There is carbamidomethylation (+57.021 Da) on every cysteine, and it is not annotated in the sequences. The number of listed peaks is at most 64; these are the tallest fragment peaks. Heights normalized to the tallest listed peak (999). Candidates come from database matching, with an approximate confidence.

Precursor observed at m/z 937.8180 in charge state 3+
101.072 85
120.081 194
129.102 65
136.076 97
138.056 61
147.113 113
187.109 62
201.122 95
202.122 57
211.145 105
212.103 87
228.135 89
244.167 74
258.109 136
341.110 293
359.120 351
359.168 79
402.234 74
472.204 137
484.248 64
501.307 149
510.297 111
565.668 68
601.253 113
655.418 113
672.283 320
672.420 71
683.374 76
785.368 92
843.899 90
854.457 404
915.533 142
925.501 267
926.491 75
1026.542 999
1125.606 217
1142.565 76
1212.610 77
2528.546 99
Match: [+27.9949]-ADSGLEALKQTLSSQEVTATATASYLK
Estimated confidence: about even, 40%
Lower-ranked matches: none of these, about even, 60%
Precursor neutral mass: 2810.432 Da
Annotation: Q immonium = 101.072, y1-H2O = 129.102, Y immonium = 136.076, y1 = 147.113, int LS = 201.122, int QE = 258.109, b4-H2O = 341.110, b4 = 359.120, b5 = 472.204, y4 = 510.297, b6 = 601.253, b7 = 672.283, b8 = 785.368, b16++ = 843.899, y8 = 854.457, y9 = 925.501, y10 = 1026.542, y11 = 1125.606, b11 = 1142.565

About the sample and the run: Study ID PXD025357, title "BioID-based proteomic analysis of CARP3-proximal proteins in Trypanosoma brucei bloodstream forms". The material is from Trypanosoma brucei. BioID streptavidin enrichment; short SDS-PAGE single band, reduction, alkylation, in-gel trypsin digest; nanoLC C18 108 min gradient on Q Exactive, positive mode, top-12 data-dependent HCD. The enzyme used for digestion was trypsin. Mass spectrometer used: Q Exactive. These are deconvoluted peaks, so an ion of higher charge, the precursor included, can appear at its 1+ m/z.